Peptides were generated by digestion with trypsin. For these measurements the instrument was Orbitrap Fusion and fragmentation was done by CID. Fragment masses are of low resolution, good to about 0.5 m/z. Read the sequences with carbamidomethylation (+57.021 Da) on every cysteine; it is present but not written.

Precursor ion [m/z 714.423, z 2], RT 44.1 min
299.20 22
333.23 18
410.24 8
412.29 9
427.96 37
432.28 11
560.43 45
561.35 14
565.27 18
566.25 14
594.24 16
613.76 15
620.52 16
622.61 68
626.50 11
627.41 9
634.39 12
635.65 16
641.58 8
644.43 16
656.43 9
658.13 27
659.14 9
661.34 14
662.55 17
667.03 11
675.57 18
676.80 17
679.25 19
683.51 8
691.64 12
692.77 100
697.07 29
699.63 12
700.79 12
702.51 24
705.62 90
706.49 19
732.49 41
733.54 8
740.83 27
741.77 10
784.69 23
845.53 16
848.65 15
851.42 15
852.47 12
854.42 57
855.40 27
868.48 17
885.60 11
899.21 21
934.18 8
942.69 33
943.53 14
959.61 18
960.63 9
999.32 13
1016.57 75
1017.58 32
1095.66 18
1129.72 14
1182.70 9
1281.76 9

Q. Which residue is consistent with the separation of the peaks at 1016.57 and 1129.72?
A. The gap comes to 113.15. The residue that fits is leucine or isoleucine (L/I), residue mass 113.08.

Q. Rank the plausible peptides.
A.
1. IANLGNLGDKVSVK (99%)

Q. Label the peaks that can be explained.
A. {"299.20": "b3", "333.23": "y3", "412.29": "b4", "432.28": "y4", "560.43": "y5", "561.35": "y5 isotope", "565.27": "b6-H2O or y11++", "622.61": "y12++", "658.13": "y13++", "675.57": "y6", "705.62": "parent-H2O++", "732.49": "y7", "733.54": "y7 isotope", "845.53": "y8", "851.42": "b9-NH3", "868.48": "b9", "959.61": "y9", "960.63": "y9 isotope", "1016.57": "y10", "1017.58": "y10 isotope", "1095.66": "b11", "1129.72": "y11", "1182.70": "b12", "1281.76": "b13"}

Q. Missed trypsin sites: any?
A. Missed cleavages: 1; C-terminal to K10.